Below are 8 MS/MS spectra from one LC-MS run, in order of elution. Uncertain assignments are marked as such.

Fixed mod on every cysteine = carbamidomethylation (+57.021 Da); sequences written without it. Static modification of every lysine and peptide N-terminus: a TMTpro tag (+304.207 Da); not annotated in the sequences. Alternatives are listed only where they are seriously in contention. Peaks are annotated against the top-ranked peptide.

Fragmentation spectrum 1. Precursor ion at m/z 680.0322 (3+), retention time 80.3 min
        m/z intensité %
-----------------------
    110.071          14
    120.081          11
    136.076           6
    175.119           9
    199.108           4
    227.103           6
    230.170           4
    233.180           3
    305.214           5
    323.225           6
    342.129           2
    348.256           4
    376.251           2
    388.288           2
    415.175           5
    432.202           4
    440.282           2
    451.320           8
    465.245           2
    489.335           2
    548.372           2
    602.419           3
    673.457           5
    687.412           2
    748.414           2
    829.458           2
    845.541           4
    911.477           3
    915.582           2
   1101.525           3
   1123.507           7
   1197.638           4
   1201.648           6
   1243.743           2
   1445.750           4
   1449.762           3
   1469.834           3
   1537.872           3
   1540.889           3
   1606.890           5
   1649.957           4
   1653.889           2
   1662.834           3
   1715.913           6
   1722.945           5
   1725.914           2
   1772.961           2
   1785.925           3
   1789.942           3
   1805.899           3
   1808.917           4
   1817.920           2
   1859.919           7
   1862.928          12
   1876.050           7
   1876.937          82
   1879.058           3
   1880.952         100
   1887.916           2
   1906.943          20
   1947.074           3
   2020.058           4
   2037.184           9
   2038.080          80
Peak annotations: 175.119 = y1 | 432.202 = y3 | 1101.525 = y9 | 1662.834 = y14 | 376.251 = b1 | 489.335 = b2 | 602.419 = b3 | 673.457 = b4 | 1469.834 = b11 | 1606.890 = b12 | 415.175 = y3-NH3 | 348.256 = a1 | 2038.080 = precursor | 110.071 = immonium H | 120.081 = immonium F | 305.214 = intact tag
Peptide call: ALLALEAFQVSHPCR with a sodium ion in place of a proton (+21.982 Da); the site is not settled
Chance of being right: 40%
Neutral mass: 2037.075 Da

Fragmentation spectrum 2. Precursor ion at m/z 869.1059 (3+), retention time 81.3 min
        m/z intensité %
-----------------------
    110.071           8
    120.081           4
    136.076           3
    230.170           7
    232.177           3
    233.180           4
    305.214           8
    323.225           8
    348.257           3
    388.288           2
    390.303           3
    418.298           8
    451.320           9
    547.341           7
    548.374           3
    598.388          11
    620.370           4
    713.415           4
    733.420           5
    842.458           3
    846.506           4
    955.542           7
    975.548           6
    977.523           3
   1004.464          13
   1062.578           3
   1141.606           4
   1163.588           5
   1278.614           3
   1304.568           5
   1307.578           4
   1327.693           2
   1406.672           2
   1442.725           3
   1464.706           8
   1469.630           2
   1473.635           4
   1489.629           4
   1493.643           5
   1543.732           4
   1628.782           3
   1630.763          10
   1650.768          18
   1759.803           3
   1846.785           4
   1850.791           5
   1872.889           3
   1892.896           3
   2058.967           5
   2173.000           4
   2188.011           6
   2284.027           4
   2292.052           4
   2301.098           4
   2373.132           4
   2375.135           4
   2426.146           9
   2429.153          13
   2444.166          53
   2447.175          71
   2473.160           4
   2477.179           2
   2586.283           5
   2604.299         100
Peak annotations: 451.320 = y1 | 598.388 = y2 | 713.415 = y3 | 842.458 = y4 | 955.542 = y5 | 1141.606 = y7 | 1278.614 = y8 | 1406.672 = y9 | 1543.732 = y10 | 1630.763 = y11 | 1759.803 = y12 | 1872.889 = y13 | 2058.967 = y14 | 2188.011 = y15 | 418.298 = b1 | 547.341 = b2 | 733.420 = b3 | 846.506 = b4 | 975.548 = b5 | 1062.578 = b6 | 1327.693 = b8 | 1464.706 = b9 | 1650.768 = b11 | 1892.896 = b13 | 1004.464 = b14++ | 390.303 = a1 | 110.071 = immonium H | 120.081 = immonium F | 305.214 = intact tag
Peptide call: IEWLESHQDADIEDFK with a sodium ion in place of a proton (+21.982 Da) (unlocalised)
Chance of being right: 90%
Neutral mass: 2604.296 Da

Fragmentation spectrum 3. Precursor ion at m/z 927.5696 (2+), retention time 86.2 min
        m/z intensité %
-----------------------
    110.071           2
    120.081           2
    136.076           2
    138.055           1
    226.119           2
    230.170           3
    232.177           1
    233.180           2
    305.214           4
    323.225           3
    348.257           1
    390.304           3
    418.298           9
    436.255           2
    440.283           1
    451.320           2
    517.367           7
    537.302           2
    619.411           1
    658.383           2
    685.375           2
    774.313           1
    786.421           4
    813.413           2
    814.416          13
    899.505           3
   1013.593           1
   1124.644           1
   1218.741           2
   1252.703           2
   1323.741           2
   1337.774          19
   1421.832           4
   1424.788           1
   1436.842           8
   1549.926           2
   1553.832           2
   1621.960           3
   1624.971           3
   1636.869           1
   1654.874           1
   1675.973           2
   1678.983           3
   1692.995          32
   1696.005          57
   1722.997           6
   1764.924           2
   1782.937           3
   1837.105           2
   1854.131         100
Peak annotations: 451.320 = y1 | 1013.593 = y6 | 1337.774 = y9 | 1436.842 = y10 | 418.298 = b1 | 517.367 = b2 | 1218.741 = b8 | 390.304 = a1 | 1854.131 = precursor | 305.214 = intact tag
Peptide call: IVPNILLEQGK, carrying a sodium ion in place of a proton (+21.982 Da) at an undetermined site
Chance of being right: 90%
Neutral mass: 1853.125 Da

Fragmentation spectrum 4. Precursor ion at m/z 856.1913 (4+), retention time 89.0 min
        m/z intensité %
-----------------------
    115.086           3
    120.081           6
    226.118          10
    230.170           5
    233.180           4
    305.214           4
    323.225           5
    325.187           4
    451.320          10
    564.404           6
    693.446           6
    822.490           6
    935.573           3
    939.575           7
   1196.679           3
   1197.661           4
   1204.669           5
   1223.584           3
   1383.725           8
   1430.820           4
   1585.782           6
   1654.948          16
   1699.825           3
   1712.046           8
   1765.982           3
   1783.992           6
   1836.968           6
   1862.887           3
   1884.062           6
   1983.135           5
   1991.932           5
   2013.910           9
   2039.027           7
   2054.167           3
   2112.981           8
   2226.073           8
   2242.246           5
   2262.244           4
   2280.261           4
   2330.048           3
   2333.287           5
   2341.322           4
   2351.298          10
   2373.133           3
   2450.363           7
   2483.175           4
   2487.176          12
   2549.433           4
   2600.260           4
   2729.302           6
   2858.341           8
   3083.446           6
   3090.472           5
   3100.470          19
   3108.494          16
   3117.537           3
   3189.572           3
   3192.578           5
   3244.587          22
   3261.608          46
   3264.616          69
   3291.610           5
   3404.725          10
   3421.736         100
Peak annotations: 451.320 = y1 | 564.404 = y2 | 693.446 = y3 | 822.490 = y4 | 935.573 = y5 | 1196.679 = y7 | 1836.968 = y12 | 2039.027 = y14 | 2483.175 = y18 | 939.575 = b3 | 1197.661 = b5 | 1383.725 = b7 | 1585.782 = b9 | 1699.825 = b10 | 1862.887 = b11 | 2013.910 = b12 | 2112.981 = b13 | 2226.073 = b14 | 2373.133 = b15 | 2487.176 = b16 | 2600.260 = b17 | 2729.302 = b18 | 2858.341 = b19 | 3421.736 = precursor | 120.081 = immonium F | 305.214 = intact tag
Peptide call: SKDEEADSDNYEVLFNLEELK with a sodium ion in place of a proton (+21.982 Da); the site is not settled
Chance of being right: 90%
Neutral mass: 3420.736 Da

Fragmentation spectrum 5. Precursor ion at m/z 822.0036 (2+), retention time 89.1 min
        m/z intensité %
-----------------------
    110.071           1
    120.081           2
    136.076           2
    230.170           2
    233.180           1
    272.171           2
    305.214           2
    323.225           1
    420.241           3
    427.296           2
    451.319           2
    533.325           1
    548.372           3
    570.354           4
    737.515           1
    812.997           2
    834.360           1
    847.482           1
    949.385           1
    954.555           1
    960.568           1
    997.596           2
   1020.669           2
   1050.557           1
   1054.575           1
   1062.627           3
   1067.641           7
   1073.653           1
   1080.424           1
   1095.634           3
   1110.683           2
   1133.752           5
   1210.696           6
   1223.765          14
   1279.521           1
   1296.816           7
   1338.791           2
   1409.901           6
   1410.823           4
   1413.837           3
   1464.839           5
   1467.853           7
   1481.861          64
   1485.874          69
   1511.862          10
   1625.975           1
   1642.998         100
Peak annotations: no ion series assigned
Peptide call: no confident match
Neutral mass: 1641.993 Da

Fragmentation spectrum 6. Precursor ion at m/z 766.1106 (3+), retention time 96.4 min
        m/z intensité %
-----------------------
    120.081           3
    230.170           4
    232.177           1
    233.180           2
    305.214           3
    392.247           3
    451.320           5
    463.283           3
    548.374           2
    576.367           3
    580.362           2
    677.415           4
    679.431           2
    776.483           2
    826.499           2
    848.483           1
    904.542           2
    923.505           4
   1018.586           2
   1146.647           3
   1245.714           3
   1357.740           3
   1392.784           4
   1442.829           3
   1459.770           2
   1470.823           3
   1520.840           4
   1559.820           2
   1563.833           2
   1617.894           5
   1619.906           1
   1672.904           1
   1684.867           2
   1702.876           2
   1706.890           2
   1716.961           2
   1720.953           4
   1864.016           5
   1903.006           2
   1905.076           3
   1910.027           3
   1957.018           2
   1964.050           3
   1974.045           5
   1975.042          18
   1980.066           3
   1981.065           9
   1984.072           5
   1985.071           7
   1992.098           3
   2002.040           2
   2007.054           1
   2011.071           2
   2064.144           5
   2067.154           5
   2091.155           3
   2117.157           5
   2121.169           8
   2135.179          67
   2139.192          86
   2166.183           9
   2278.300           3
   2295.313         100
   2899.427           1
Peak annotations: no ion series assigned
Peptide call: unidentified
Neutral mass: 2295.310 Da

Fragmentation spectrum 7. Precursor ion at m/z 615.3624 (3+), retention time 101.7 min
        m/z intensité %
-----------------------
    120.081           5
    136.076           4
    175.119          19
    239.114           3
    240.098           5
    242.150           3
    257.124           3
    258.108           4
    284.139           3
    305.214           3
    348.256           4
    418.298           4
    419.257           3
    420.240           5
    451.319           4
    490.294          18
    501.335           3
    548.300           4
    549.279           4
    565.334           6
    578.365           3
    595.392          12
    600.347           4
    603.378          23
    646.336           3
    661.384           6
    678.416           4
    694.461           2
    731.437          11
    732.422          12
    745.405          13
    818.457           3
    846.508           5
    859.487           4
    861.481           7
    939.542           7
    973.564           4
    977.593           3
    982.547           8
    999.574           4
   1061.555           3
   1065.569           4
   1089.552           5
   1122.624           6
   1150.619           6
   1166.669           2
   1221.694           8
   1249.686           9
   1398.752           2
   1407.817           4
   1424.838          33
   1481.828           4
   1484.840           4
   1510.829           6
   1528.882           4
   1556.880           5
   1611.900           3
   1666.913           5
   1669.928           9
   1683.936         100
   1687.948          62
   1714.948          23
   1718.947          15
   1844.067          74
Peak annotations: no ion series assigned
Peptide call: unidentified
Neutral mass: 1843.065 Da

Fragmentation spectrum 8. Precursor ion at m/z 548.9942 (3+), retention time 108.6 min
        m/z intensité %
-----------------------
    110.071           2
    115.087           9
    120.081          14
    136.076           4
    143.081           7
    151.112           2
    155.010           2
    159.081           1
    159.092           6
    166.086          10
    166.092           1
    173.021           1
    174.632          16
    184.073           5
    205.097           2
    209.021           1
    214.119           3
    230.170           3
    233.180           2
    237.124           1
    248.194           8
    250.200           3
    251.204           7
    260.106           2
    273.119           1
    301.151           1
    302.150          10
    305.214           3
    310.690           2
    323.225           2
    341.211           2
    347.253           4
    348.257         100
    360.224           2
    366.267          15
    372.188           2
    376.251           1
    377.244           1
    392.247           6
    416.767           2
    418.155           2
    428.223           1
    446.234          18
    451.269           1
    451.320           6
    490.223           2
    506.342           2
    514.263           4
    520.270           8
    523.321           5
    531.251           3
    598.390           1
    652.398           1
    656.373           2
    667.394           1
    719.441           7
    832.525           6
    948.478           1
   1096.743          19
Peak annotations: 205.097 = y1 | 302.150 = y2 | 376.251 = b1 | 523.321 = b2 | 719.441 = b4 | 832.525 = b5 | 348.257 = a1 | 120.081 = immonium F | 159.092 = immonium W | 305.214 = intact tag
Peptide call: AFPVLLLDAVPW
Chance of being right: 80%
Neutral mass: 1643.961 Da

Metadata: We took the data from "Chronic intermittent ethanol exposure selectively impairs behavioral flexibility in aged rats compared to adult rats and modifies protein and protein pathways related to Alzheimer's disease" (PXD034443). This sample is of Rattus norvegicus origin. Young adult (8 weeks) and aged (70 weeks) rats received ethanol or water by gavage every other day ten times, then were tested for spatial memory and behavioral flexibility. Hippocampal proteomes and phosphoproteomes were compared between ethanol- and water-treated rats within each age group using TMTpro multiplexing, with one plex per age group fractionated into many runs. The sample: material: hippocampus; time: aged (70 weeks old at start); tmt mix: ethanol gavage and water gavage rats; fraction: 19. Protease for the digest: trypsin. Instrument | Q Exactive HF.